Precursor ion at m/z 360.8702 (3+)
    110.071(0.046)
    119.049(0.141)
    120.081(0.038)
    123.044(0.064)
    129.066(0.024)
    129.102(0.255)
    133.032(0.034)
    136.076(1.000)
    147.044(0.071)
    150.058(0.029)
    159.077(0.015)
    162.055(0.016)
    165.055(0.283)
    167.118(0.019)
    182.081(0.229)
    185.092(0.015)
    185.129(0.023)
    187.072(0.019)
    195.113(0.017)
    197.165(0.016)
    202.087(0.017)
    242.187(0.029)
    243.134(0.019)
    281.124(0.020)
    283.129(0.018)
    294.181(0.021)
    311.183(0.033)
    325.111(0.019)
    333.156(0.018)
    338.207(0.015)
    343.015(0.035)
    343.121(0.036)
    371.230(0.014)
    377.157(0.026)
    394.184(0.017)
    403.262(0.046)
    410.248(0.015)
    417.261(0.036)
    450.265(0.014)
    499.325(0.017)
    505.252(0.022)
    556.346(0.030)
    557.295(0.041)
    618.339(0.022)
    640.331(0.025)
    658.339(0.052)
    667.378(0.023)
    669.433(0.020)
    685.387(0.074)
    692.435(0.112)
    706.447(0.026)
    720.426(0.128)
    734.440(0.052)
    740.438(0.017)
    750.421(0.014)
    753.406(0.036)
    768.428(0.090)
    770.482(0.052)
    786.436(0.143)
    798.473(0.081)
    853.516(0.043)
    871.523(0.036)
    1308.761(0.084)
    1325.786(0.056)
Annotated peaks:
y1 +Y: 182.08
b2++ +KK: 129.10
b4 +EI: 499.33
b7 +SAE: 786.44
b8++ +L: 450.27
b7-H2O: 768.43
internal SA: 159.08
internal EI: 243.13
internal KEI: 371.23
Y immonium: 136.08
Sequence: KKEISAELY 90%
Precursor error: +2.3 ppm
Cleavages seen: 4 of 8
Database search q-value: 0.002
Precursor neutral mass: 1079.589 Da
Stretches of unproven order: E3-I4, S5-E7

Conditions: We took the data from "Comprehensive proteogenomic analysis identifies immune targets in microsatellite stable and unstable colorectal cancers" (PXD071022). Origin (species): Homo sapiens. Sample details: material: primary tumor tissue (colon); clinical group: colorectal adenocarcinoma; extract: HLA class I peptides (W6/32 immunoprecipitation). Prep note: protease digestion skipped. Spectrometer: Orbitrap Ascend.